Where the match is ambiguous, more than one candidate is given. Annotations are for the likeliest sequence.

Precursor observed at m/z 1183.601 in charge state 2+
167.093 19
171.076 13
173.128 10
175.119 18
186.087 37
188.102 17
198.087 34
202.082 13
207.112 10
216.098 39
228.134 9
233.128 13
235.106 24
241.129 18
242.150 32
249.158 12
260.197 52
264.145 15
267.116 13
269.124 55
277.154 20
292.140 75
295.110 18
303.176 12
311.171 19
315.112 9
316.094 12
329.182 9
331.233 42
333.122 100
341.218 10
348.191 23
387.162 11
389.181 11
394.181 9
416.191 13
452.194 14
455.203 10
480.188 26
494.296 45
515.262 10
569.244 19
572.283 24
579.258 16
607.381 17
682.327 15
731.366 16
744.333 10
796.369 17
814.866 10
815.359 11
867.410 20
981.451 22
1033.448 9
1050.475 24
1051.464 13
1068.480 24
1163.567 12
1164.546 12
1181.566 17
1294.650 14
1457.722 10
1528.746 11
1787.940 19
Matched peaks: 260.197 (y2), 331.233 (y3), 494.296 (y4), 607.381 (y5), 1787.940 (y15), 186.087 (b2), 333.122 (b3), 480.188 (b4), 579.258 (b5), 1033.448 (b8), 269.124 (b3-CH4SO), 315.112 (b3-H2O), 316.094 (b3-NH3), 416.191 (b4-CH4SO), 515.262 (b5-CH4SO), 814.866 (b14-H2O²⁺), 815.359 (b14-NH3²⁺), 452.194 (a4), 348.191 (internal-IYA), 387.162 (internal-NANS), 394.181 (internal-M[Oxidation]FV), 455.203 (internal-PH[Carbamidomethyl]Y), 569.244 (internal-PH[Carbamidomethyl]YN), 682.327 (internal-PH[Carbamidomethyl]YNL), 796.369 (internal-PH[Carbamidomethyl]YNLN)
Best candidate: NAM[Oxidation]FVPH[Carbamidomethyl]YNLNANSIIYALK
Conf.: 0.20
Next best: NAM[Oxidation]FVPH[Carbamidomethyl]YNLNANSILYALK, 0.20
The I/L forms fit the peaks equally well.

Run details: Cleaved with trypsin. Fragmentation technique: HCD.